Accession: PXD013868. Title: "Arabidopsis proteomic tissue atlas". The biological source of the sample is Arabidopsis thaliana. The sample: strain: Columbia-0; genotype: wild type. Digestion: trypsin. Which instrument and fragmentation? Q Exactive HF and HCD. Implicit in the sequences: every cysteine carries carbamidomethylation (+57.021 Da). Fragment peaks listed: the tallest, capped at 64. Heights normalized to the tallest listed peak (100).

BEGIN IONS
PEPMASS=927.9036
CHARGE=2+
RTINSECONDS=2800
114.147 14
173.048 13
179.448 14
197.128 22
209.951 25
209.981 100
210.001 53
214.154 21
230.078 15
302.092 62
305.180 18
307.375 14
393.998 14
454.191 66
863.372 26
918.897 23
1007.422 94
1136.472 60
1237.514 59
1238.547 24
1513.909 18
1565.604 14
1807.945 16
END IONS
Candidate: QLNDFTEGSADDEQSAK
Posterior probability: 0.90
Elemental formula: C75H115N21O34
Theoretical neutral mass: 1853.7915 Da
Error: +0.6 ppm
Fragment assignments: a2 at 214.154, int. ND at 230.078, y3 at 305.180, b4-NH3 at 454.191, y8 at 863.372, p-H2O(2+) at 918.897, y10 at 1007.422, y11 at 1136.472, y12 at 1237.514